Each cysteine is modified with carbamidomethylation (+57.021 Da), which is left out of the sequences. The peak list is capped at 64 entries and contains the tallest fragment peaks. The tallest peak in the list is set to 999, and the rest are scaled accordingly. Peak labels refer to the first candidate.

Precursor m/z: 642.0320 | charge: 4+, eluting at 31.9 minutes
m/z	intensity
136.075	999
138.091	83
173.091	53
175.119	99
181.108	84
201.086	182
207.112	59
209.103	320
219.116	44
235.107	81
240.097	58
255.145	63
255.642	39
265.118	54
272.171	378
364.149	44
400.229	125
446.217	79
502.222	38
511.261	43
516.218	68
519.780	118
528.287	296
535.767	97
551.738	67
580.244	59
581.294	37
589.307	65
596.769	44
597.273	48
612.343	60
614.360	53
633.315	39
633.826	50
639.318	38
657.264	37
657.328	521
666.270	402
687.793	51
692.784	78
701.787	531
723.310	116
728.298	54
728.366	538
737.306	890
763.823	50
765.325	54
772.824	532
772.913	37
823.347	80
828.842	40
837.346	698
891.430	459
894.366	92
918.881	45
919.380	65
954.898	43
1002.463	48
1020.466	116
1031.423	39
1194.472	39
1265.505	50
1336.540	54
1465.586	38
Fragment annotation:
175.119 y1 +R
272.171 y2 +P
400.229 y3 +Q
528.287 y4 +Q
657.328 y5 +E
728.366 y6 +A
891.430 y7 +Y
446.217 y7^2
1020.466 y8 +E
209.103 b2 +HA
765.325 b9
894.366 b10 +E
1031.423 b11 +H
516.218 b11^2
551.738 b12^2 +A
580.244 b13^2 +G
666.270 b15^2 +GD
701.787 b16^2 +A
737.306 b17^2 +A
772.824 b18^2 +A
837.346 b19^2 +E
918.881 b20^2 +Y
255.145 y2-NH3
511.261 y4-NH3
639.318 y5-H2O
1002.463 y8-H2O
502.222 y8-NH3^2
723.310 y14-NH3^2
657.264 b15-H2O^2
692.784 b16-H2O^2
728.298 b17-H2O^2
763.823 b18-H2O^2
181.108 a2
173.091 internal-AE-CO
201.086 internal-AE
207.112 internal-YA-CO
235.107 internal-YA
364.149 internal-AEY
136.075 Y immonium
919.380 b20^2 isotope
Putative peptide: HAGGGGQAEEHAGGDAAAEYAEQQPR with an M+1 precursor (confidence 99%)
Modified residues: none
Calculated mass: 2563.1072 Da
Backbone bonds with an ion: 17 of 25
Protein match: Putative chaperone DnaJ (NVIE_018630, A0A060HHP6)
Precursor neutral mass: 2564.099 Da (M+1 peak)

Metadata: The sample was taken from Nitrososphaera viennensis EN76. Peptides were produced with trypsin as the protease. The fragmentation method was HCD, and the measurements were made on Q Exactive HF.